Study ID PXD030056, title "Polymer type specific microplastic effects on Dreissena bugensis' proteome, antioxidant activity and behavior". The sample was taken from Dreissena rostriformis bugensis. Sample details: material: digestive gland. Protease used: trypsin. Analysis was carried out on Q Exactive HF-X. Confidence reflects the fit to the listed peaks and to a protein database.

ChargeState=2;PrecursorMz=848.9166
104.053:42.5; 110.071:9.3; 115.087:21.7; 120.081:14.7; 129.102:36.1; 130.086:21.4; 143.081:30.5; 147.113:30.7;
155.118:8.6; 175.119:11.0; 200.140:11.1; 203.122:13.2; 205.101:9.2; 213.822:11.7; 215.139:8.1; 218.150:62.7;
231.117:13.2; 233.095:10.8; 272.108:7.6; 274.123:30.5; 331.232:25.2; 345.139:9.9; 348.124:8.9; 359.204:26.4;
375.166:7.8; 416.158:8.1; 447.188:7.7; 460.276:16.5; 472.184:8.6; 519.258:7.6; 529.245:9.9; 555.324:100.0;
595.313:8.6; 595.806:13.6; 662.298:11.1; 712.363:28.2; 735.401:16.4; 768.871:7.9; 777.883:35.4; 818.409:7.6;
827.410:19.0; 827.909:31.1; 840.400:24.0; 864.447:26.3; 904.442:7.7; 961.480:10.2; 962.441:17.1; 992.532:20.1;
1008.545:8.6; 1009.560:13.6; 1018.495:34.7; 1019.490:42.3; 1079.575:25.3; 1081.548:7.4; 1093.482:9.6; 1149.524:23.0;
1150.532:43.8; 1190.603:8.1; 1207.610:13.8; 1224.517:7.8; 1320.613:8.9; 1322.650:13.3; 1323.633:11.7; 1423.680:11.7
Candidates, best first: {"[+43.0058]-VMTDQSKEFQEIAK": "90%"}
Modified residues: carbamylation on the N-terminus
Theoretical neutral mass: 1695.8138 Da
Mass error: +2.9 ppm
Intensity explained: 55%
Backbone bonds with an ion: 12 of 13
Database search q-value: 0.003
From protein: Mammalian ependymin-related protein 1-like (DPMN_088273, A0A9D4KTU5)
What each peak is: 218.150 -> y2, 104.053 -> M immonium, 129.102 -> y1-H2O, 777.883 -> y13++, 147.113 -> y1, 143.081 -> b1, 274.123 -> b2, 712.363 -> y12++, 864.447 -> y7, 1079.575 -> y9, 331.232 -> y3, 840.400 -> precursor-NH3++, 115.087 -> a1, 130.086 -> y1-NH3, 992.532 -> y8, 962.441 -> b8, 460.276 -> y4, 735.401 -> y6, 120.081 -> F immonium, 1207.610 -> y10, 595.806 -> y10-NH3++, 1322.650 -> y11, 1423.680 -> y12, 200.140 -> y2-H2O, 233.095 -> MT internal, 345.139 -> TDQ internal, 205.101 -> MT-CO internal, 348.124 -> MTD internal, 472.184 -> b4-H2O, 595.313 -> y10-H2O++, 1190.603 -> y10-NH3, 768.871 -> y13-H2O++, 375.166 -> b3